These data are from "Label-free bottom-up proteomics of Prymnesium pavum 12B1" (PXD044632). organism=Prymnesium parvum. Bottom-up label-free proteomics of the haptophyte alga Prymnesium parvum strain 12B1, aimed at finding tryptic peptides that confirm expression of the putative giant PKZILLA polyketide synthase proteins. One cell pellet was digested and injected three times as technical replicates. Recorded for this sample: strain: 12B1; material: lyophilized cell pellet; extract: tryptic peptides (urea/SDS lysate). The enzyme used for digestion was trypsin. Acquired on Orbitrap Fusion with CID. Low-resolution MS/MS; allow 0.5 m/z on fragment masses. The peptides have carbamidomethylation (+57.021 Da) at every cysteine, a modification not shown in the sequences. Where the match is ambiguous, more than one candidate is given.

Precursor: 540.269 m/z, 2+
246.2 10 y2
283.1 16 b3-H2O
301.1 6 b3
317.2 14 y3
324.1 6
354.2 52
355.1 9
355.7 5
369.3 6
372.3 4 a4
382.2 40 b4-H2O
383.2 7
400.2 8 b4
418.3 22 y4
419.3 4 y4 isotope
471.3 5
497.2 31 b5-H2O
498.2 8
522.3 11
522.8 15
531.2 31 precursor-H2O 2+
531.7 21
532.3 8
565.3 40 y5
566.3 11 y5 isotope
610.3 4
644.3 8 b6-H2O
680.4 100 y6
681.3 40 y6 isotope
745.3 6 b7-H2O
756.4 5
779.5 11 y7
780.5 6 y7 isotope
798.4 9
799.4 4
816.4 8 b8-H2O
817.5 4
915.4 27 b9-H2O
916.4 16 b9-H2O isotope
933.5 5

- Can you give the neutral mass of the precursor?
  Subtract 1.00728 from the m/z and multiply the result by 2: 1078.523 Da.

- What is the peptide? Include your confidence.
  EGNVDFTAVK - 99%

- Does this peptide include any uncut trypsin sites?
  No.

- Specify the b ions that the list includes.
  b3 and b4.

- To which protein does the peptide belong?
  Uncharacterized protein (AB1Y20_016539, A0AB34ICS9), residues 505 to 514 (shared; other genes: 1).

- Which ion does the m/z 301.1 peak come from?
  The signal at m/z 301.1 corresponds to b3, namely the first 3 residues (EGN), charge 1+.